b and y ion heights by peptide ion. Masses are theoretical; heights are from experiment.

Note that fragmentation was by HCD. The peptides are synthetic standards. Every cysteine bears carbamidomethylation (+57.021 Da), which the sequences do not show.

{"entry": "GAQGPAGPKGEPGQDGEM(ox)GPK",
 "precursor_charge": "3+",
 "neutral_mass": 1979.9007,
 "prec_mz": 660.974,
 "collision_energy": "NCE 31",
 "x": [129.066, 147.113, 244.166, 257.124, 301.187, 314.146, 448.222, 482.236, 516.227, 552.775, 634.286, 636.310, 721.833, 749.313, 785.862, 834.388, 862.899, 877.372, 934.393, 950.469, 1031.446, 1217.510],
 "intensity": [424, 114, 122, 252, 298, 357, 103, 53, 719, 58, 451, 70, 160, 472, 135, 647, 999, 129, 254, 472, 510, 138],
 "ion": ["b2", "y1", "y2", "b3", "y3", "b4", "y4", "b6", "y10^2", "b13^2", "y6", "b8", "y14^2", "y7", "y16^2", "y17^2", "y18^2", "y8", "y9", "b11", "y10", "y12"]}

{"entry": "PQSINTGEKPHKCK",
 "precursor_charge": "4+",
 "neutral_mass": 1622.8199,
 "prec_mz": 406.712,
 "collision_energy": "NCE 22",
 "x": [226.119, 313.151, 328.508, 362.190, 399.226, 400.205, 426.235, 463.747, 466.910, 492.258, 540.278, 542.782, 599.803, 669.350],
 "intensity": [130, 93, 63, 156, 63, 97, 261, 146, 115, 999, 284, 744, 214, 74],
 "ion": ["b2", "b3", "y8^3", "y9^3", "y6^2", "y10^3", "b4", "y7^2", "y12^3", "y8^2", "b5", "y9^2", "y10^2", "y5"]}

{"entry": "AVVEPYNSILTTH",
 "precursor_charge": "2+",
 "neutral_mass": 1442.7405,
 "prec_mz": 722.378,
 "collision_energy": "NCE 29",
 "x": [156.077, 171.113, 270.181, 358.172, 399.224, 471.256, 523.269, 671.372, 1045.531],
 "intensity": [999, 367, 679, 113, 132, 98, 155, 87, 300],
 "ion": ["y1", "b2", "b3", "y3", "b4", "y4", "y9^2", "y6", "y9"]}

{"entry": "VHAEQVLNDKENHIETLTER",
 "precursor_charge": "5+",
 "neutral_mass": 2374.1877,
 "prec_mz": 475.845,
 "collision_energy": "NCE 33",
 "x": [175.119, 237.135, 304.162, 308.172, 405.209, 437.214, 533.597, 556.788, 565.273, 571.292, 586.292, 604.315, 619.341, 664.341, 742.871, 748.384, 799.892, 861.468],
 "intensity": [517, 543, 399, 263, 999, 326, 275, 144, 457, 284, 215, 175, 282, 220, 261, 507, 202, 208],
 "ion": ["y1", "b2", "y2", "b3", "y3", "b4", "y13^3", "y9^2", "b5", "y14^3", "b15^3", "y15^3", "y5", "b6", "y12^2", "y6", "y13^2", "y7"]}

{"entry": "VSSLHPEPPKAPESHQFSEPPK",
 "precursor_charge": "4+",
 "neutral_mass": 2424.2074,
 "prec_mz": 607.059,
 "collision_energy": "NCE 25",
 "x": [147.113, 171.113, 187.108, 244.166, 341.218, 416.714, 424.219, 524.283, 528.759, 536.793, 559.286, 572.311, 574.625, 602.300, 623.648, 634.651, 641.807, 677.325, 680.338, 685.359, 695.673, 704.361, 718.032, 728.024, 741.373, 747.043, 750.378, 776.054, 789.899, 797.405, 832.420, 838.426, 951.473],
 "intensity": [128, 73, 290, 123, 670, 139, 111, 308, 486, 95, 948, 150, 140, 512, 128, 445, 209, 233, 408, 300, 657, 187, 216, 111, 134, 580, 311, 999, 195, 198, 137, 191, 132],
 "ion": ["y1", "y3^2", "b2", "y2", "y3", "y7^2", "b8^2", "b5", "y9^2", "b10^2", "y15^3", "b11^2", "b16^3", "y16^3", "b17^3", "y17^3", "y11^2", "y12^2", "y18^3", "b13^2", "b19^3", "y6", "y19^3", "b20^3", "y13^2", "y20^3", "b7", "y21^3", "y14^2", "b15^2", "y7", "y15^2", "y17^2"]}

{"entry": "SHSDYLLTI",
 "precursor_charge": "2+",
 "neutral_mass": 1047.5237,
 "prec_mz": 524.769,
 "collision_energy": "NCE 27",
 "x": [132.102, 225.098, 233.150, 590.221, 703.305, 816.389],
 "intensity": [766, 253, 999, 253, 826, 651],
 "ion": ["y1", "b2", "y2", "b5", "b6", "b7"]}

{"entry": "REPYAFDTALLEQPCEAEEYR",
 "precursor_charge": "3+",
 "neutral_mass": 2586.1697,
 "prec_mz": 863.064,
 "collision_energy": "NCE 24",
 "x": [175.119, 338.182, 467.225, 490.727, 526.246, 527.219, 582.788, 591.248, 639.330, 667.305, 703.851, 896.422, 980.447, 1051.484, 1053.431, 1164.568, 1181.489, 1277.652, 1310.532, 1406.695, 1423.616, 1534.754],
 "intensity": [68, 81, 65, 95, 237, 536, 296, 80, 202, 62, 106, 66, 102, 371, 999, 386, 211, 170, 208, 83, 88, 112],
 "ion": ["y1", "y2", "y3", "b8^2", "b9^2", "y8^2", "b10^2", "y9^2", "b11^2", "y5", "b12^2", "b15^2", "b8", "b9", "y8", "b10", "y9", "b11", "y10", "b12", "y11", "b13"]}

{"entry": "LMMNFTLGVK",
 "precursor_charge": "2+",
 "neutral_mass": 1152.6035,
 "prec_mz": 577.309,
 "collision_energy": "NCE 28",
 "x": [147.113, 245.132, 246.181, 303.203, 376.172, 416.287, 455.247, 490.215, 517.334, 520.767, 637.284, 664.403, 778.446, 908.437, 909.486, 1040.527],
 "intensity": [55, 325, 16, 59, 16, 34, 59, 8, 74, 74, 4, 117, 328, 5, 999, 211],
 "ion": ["y1", "b2", "y2", "y3", "b3", "y4", "y8^2", "b4", "y5", "y9^2", "b5", "y6", "y7", "b8", "y8", "y9"]}

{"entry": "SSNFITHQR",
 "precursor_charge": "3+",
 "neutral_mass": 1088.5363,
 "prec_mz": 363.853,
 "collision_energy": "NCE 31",
 "x": [175.071, 175.119, 220.622, 271.146, 303.178, 327.688, 401.222, 440.236, 458.243, 501.759, 541.284, 654.368, 801.437],
 "intensity": [117, 207, 121, 200, 217, 94, 110, 371, 41, 16, 999, 490, 110],
 "ion": ["b2", "y1", "y3^2", "y4^2", "y2", "y5^2", "y6^2", "y3", "y7^2", "y8^2", "y4", "y5", "y6"]}